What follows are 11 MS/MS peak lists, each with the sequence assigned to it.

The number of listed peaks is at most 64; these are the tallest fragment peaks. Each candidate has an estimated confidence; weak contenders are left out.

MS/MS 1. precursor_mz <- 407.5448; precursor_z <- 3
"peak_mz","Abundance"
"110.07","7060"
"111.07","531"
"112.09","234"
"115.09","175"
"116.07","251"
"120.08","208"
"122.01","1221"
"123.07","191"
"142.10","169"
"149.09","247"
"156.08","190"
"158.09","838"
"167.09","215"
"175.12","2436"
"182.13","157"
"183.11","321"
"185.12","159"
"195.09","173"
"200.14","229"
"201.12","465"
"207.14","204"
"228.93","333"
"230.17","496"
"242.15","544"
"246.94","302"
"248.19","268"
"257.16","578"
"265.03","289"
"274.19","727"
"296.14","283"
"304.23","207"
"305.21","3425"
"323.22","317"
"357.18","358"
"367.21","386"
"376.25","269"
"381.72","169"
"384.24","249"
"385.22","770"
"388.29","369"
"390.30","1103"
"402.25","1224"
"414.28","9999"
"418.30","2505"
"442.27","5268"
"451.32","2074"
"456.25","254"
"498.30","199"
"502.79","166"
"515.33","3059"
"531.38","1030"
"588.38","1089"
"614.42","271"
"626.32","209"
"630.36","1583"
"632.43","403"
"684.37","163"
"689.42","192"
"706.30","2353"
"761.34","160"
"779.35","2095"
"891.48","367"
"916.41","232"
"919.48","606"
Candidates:
1. [+304.2071]-HC[+45.9877]DLQVR (confidence 0.90)
Ions assigned: Imm-H (110.07), Imm-H 13C (111.07), Imm-R-NH3 (112.09), y1-NH3 (158.09), y1 (175.12), LQ internal (242.15), y2-NH3 (257.16), C[+45.9877]D internal (265.03), y2 (274.19), b2 2+ (296.14), whole tag (305.21), DLQ internal (357.18), y3-H2O (384.24), y3-NH3 (385.22), y3 (402.25), a1 (414.28), b1 (442.27), y4-NH3 (498.30), y4 (515.33), y5 (630.36), b3 (706.30), y6-H2O (761.34), y6 (779.35)

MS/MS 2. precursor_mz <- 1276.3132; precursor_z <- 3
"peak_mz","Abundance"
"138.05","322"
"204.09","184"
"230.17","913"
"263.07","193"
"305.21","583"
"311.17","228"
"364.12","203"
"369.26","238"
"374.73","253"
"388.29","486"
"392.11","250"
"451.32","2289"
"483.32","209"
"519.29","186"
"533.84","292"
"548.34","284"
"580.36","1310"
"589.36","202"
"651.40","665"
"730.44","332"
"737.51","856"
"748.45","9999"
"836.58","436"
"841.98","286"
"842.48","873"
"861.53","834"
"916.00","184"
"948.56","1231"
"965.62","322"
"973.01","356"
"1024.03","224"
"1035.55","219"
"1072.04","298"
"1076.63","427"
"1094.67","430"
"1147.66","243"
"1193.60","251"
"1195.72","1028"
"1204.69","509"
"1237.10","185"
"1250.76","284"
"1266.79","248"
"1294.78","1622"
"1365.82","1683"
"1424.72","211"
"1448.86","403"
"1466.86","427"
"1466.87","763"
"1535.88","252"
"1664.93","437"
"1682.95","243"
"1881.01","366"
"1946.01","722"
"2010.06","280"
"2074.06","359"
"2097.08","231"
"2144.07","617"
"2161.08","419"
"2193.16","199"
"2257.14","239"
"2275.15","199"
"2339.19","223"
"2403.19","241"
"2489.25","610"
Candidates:
1. [+304.2071]-K[+304.2071]VEETVATSEM[+15.9949]DESLEC[+45.9877]AGAQSLPAEK[+304.2071] (confidence 0.90)
Ions assigned: M[+15.9949]D internal (263.07), whole tag (305.21), SEM[+15.9949] internal (364.12), b1 2+ (369.26), y4 2+ (374.73), EM[+15.9949]D internal (392.11), y1 (451.32), b3 2+ (483.32), y2 (580.36), b5-H2O 2+ (589.36), y3 (651.40), y4-H2O (730.44), b1 (737.51), y4 (748.45), b2 (836.58), b10 2+ (841.98), y5 (861.53), y6 (948.56), b3 (965.62), b12 2+ (973.01), b14-H2O 2+ (1072.04), y7 (1076.63), b4 (1094.67), y8 (1147.66), b5 (1195.72), y9 (1204.69), a6 (1266.79), b6 (1294.78), b7 (1365.82), y11 (1424.72), b8-H2O (1448.86), b8 (1466.87), b9-H2O (1535.88), b10-H2O (1664.93), b10 (1682.95), b12-CH4SO (1881.01), b13-CH4SO (2010.06), b13 (2074.06), b14-CH4SO (2097.08), b14-NH3 (2144.07), b14 (2161.08), b15-NH3 (2257.14), b16-CH4SO (2339.19), b16 (2403.19)

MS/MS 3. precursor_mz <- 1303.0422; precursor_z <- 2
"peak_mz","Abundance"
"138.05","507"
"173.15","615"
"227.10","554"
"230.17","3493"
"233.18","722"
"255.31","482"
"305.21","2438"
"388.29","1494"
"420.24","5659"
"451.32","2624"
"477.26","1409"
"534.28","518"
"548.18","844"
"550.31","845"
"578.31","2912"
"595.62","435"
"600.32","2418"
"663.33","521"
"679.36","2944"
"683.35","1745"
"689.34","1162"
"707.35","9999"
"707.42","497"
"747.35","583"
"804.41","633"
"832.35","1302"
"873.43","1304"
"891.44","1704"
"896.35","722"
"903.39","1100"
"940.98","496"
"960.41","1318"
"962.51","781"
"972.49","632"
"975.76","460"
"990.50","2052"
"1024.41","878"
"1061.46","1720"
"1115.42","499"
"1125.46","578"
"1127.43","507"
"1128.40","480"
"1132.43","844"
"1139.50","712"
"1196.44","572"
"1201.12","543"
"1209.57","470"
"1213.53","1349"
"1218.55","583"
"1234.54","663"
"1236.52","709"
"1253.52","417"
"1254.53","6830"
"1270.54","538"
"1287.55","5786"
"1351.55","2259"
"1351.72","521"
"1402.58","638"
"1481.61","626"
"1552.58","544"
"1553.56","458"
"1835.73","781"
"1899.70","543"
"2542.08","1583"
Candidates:
1. [+304.2071]-DGTEPSVC[+45.9877]DPETGAC[+45.9877]M[+15.9949]C[+45.9877]K[+304.2071] (confidence 0.90)
Ions assigned: EP internal (227.10), whole tag (305.21), b1 (420.24), y1 (451.32), b2 (477.26), PSVC[+45.9877]D internal (548.18), a3 (550.31), b3 (578.31), y2 (600.32), a4 (679.36), y3-CH4SO (683.35), b4-H2O (689.34), b4 (707.35), y3 (747.35), b5 (804.41), y4-CH4SO (832.35), b6-H2O (873.43), b6 (891.44), y4 (896.35), y5-CH4SO (903.39), y6-CH4SO (960.41), a7 (962.51), b7-H2O (972.49), b7 (990.50), y6 (1024.41), y7-CH4SO (1061.46), y7 (1125.46), b8 (1139.50), b9-H2O (1236.52), b9 (1254.53), y9-CH4SO (1287.55), y9 (1351.55), y10-CH4SO (1402.58)

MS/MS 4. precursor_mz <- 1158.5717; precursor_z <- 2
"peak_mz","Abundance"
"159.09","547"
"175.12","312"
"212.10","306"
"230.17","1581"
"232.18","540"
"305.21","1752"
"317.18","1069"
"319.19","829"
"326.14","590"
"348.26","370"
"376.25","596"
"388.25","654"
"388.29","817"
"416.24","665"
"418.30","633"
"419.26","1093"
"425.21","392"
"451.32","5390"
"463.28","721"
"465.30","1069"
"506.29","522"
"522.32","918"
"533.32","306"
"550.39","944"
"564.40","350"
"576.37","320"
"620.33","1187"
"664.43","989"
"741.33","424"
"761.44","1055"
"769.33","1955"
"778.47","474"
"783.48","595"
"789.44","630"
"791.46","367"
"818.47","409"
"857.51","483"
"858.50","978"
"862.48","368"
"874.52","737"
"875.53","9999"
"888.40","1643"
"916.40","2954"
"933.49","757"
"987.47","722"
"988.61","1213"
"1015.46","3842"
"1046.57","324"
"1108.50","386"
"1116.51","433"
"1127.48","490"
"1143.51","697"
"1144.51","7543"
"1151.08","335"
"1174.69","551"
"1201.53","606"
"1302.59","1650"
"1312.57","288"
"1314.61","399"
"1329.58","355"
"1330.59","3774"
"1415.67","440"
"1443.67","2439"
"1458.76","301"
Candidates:
1. [+304.2071]-ASLNGADIYSGC[+45.9877]C[+45.9877]TLK[+304.2071] (confidence 0.90)
Ions assigned: whole tag (305.21), a1 (348.26), b1 (376.25), y1 (451.32), b2 (463.28), y2 (564.40), b3 (576.37), b6 (818.47), b7 (933.49), b8 (1046.57)

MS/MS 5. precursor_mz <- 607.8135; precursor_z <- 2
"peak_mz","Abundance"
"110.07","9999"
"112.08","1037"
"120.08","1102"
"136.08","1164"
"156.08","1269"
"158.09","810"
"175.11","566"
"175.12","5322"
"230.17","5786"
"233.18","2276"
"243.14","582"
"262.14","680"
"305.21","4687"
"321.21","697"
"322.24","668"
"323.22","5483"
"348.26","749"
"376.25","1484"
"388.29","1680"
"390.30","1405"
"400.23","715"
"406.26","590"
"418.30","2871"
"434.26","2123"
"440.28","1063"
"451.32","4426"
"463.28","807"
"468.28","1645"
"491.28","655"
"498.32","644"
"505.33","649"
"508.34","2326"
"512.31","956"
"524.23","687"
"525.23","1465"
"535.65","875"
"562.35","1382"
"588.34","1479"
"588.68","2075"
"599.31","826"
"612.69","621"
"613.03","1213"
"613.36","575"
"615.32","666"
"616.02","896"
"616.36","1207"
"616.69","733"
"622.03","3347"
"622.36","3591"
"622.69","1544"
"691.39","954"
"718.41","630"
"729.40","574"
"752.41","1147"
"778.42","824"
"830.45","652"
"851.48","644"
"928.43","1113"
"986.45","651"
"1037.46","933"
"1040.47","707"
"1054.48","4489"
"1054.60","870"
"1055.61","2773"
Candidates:
1. [+304.2071]-ASVESC[+45.9877]IR (confidence 0.90)
Ions assigned: y1-NH3 (158.09), y1 (175.12), whole tag (305.21), a1 (348.26), b1 (376.25), b2 (463.28), y4 (524.23), b3 (562.35), b4 (691.39), b5 (778.42)

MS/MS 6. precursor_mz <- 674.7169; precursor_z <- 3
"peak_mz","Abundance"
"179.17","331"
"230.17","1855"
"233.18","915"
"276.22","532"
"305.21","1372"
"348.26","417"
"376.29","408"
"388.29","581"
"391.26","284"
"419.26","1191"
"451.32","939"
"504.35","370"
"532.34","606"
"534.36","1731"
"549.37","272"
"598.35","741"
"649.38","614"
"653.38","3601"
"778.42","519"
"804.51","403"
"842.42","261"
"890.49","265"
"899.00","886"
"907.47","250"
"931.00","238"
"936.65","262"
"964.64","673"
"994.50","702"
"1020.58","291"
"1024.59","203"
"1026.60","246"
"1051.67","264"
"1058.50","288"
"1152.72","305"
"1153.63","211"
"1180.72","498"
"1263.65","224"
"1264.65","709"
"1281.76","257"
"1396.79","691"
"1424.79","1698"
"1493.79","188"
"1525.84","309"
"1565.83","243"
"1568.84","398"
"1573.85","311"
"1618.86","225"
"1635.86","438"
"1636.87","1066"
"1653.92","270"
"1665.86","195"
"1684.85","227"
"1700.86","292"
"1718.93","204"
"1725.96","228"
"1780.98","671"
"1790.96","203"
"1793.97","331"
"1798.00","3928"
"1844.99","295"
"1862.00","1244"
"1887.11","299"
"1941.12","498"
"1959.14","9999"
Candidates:
1. (tmtpro)-NLK(tmtpro)SEEDM(ox)K(tmtpro) (confidence 0.99)
Ions assigned: whole tag (305.21), a1 (391.26), b1 (419.26), y1 (451.32), a2 (504.35), b2 (532.34), y2-CH4SO (534.36), y2 (598.35), y3-CH4SO (649.38), parent-CH4SO 3+ (653.38), y4-CH4SO (778.42), y4 (842.42), y5-CH4SO (907.47), a3 (936.65), b3 (964.64), y6-CH4SO (994.50), b4 (1051.67), y6 (1058.50), a5 (1152.72), b5 (1180.72), a7 (1396.79), b7 (1424.79)

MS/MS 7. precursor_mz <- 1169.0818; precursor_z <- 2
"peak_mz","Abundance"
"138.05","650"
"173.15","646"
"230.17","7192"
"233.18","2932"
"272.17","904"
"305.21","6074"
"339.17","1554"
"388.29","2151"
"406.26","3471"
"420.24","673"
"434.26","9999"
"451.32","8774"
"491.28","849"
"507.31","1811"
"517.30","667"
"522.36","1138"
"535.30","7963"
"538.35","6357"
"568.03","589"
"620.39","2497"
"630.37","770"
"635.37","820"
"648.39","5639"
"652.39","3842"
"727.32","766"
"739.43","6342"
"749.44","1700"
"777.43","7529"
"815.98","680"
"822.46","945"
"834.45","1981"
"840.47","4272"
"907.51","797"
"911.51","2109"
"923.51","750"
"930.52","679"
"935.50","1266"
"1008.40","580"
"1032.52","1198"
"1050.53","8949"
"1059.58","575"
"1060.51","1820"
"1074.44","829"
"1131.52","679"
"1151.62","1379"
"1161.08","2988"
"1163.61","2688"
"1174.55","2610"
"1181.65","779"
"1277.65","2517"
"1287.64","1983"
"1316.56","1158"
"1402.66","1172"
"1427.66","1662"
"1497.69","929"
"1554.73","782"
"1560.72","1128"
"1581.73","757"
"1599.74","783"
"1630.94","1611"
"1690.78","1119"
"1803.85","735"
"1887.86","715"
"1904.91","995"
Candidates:
1. [+304.2071]-ETLEGTDLNC[+45.9877]ATSNSK[+304.2071] (confidence 0.90)
Ions assigned: whole tag (305.21), a1 (406.26), b1 (434.26), y1 (451.32), a2 (507.31), b2-H2O (517.30), b2 (535.30), y2 (538.35), a3 (620.39), b3-H2O (630.37), y3-NH3 (635.37), b3 (648.39), y3 (652.39), y4 (739.43), a4 (749.44), b4 (777.43), y5-H2O (822.46), b5 (834.45), y5 (840.47), a6 (907.51), y6 (911.51), b6 (935.50), b7-H2O (1032.52), b7 (1050.53), y7 (1060.51), b8 (1163.61), y8 (1174.55), b9 (1277.65), y9 (1287.64), y10 (1402.66), b11 (1497.69), y12 (1560.72)

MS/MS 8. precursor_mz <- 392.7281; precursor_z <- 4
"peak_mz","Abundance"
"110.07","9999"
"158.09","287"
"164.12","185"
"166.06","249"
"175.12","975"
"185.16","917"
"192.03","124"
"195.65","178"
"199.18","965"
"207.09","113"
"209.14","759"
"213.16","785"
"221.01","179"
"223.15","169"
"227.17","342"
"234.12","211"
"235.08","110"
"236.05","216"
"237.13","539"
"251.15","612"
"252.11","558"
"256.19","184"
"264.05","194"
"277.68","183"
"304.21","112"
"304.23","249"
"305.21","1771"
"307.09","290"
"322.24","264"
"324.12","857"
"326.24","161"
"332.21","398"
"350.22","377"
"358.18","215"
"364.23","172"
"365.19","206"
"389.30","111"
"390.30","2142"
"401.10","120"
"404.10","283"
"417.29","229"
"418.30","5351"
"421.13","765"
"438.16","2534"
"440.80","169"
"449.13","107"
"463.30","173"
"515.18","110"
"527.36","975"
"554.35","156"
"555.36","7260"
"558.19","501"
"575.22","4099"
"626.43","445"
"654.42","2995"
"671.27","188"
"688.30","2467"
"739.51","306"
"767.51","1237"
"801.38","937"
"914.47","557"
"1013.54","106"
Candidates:
1. [+304.2071]-IHVLILHNC[+45.9877]R (confidence 0.90)
Ions assigned: Imm-H (110.07), y1-NH3 (158.09), y1 (175.12), VL-CO internal (185.16), LI-CO internal (199.18), HV-CO internal (209.14), VL internal (213.16), LH-CO internal (223.15), LI internal (227.17), NC[+45.9877]-CO internal (236.05), HV internal (237.13), LH internal (251.15), HN internal (252.11), NC[+45.9877] internal (264.05), whole tag (305.21), y2-NH3 (307.09), y2 (324.12), VLI internal (326.24), HVL internal (350.22), ILH internal (364.23), LHN internal (365.19), a1 (390.30), HNC[+45.9877] internal (401.10), b1 (418.30), y3-NH3 (421.13), y3 (438.16), b5 2+ (440.80), HVLI internal (463.30), a2 (527.36), b2 (555.36), y4-NH3 (558.19), y4 (575.22), a3 (626.43), b3 (654.42), y5-NH3 (671.27), y5 (688.30), a4 (739.51), b4 (767.51), y6 (801.38), y7 (914.47), y8 (1013.54)

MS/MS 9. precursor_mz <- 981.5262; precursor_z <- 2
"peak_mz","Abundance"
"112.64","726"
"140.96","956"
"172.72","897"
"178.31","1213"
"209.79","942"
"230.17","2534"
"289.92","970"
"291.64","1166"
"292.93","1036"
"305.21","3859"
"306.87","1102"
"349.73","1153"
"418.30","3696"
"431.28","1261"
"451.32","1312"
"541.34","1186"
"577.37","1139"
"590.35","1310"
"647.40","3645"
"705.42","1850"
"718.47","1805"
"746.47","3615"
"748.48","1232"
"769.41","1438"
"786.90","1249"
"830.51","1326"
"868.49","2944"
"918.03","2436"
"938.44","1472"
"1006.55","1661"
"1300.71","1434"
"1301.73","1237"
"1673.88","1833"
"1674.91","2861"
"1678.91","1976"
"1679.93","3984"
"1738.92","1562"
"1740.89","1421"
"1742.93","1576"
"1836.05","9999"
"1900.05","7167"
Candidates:
1. (tmtpro)-LTGAVM(ox)HYGNM(ox)K(tmtpro) (confidence 0.90)
Ions assigned: whole tag (305.21), b1 (418.30), y1 (451.32), b4 (647.40), y4-CH4SO (705.42), b5 (746.47), y4 (769.41), y5-CH4SO (868.49), b10-CH4SO (1300.71)

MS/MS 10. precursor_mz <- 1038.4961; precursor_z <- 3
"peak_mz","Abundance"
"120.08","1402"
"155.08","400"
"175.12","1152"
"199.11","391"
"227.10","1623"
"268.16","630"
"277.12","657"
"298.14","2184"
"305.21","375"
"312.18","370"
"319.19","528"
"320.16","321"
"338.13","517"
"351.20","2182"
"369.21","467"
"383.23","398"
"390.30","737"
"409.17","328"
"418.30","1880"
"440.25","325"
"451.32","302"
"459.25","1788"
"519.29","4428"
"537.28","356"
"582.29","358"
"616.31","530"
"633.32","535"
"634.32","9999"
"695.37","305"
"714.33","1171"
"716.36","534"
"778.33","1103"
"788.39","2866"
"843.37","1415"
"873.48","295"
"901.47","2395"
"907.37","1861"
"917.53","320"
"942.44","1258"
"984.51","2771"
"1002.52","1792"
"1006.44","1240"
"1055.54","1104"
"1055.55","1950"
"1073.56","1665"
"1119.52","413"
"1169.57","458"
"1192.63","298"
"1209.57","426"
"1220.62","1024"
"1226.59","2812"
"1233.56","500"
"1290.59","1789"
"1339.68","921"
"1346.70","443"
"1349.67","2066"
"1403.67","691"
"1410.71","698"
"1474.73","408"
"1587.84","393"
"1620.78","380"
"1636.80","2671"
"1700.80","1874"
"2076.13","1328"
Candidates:
1. [+304.2071]-IC[+45.9877]DPGLTSFEPEALGNLVEGM[+15.9949]DFHR (confidence 0.90)
Ions assigned: Imm-F (120.08), y1 (175.12), PGL internal (268.16), PEA internal (298.14), whole tag (305.21), y2 (312.18), PGLT internal (369.21), a1 (390.30), b1 (418.30), y3 (459.25), PEALGN internal (582.29), y6-CH4SO (714.33), y6 (778.33), y7-CH4SO (843.37), y7 (907.37), y8-CH4SO (942.44), y8 (1006.44), y9 (1119.52), y10-CH4SO (1169.57), y11-CH4SO (1226.59), y10 (1233.56), y11 (1290.59), y12-CH4SO (1339.68), y12 (1403.67), y13-CH4SO (1410.71), y15-CH4SO (1636.80), y15 (1700.80)

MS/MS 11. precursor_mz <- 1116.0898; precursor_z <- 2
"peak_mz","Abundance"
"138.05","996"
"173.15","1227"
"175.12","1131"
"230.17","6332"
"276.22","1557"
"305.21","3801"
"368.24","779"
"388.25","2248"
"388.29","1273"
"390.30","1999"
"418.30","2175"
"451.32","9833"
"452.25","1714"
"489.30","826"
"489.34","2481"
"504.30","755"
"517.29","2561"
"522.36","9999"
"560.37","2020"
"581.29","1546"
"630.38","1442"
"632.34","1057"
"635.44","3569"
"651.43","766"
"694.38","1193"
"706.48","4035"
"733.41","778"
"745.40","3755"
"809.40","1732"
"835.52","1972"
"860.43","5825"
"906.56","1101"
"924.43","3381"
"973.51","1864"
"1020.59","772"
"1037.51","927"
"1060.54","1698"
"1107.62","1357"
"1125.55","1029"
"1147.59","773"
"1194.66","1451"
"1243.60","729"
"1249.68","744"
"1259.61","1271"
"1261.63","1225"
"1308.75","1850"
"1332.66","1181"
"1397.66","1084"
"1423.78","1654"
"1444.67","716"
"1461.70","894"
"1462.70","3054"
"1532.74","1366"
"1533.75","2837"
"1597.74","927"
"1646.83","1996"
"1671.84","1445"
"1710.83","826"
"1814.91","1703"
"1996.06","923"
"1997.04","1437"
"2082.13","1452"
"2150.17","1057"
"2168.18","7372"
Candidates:
1. (tmtpro)-M(ox)EIDDLSSNAEAIAK(tmtpro) (confidence 0.99)
Ions assigned: whole tag (305.21), y1 (451.32), b1 (452.25), b2-CH4SO (517.29), y2 (522.36), b2 (581.29), b3-CH4SO (630.38), y3 (635.44), b3 (694.38), y4 (706.48), b4-CH4SO (745.40), b4 (809.40), y5 (835.52), b5-CH4SO (860.43), y6 (906.56), b5 (924.43), b6-CH4SO (973.51), y7 (1020.59), b6 (1037.51), b7-CH4SO (1060.54), y8 (1107.62), y9 (1194.66), b9-CH4SO (1261.63), b10-CH4SO (1332.66), b11-CH4SO (1461.70), b12-CH4SO (1532.74)

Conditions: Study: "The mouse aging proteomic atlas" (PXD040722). Source species: Mus musculus. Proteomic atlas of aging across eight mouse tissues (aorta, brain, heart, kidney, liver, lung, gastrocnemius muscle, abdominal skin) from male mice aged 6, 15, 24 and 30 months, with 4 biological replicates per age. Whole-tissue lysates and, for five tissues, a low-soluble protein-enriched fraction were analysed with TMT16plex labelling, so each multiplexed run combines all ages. Protease: trypsin. These spectra were measured on Orbitrap Fusion Lumos.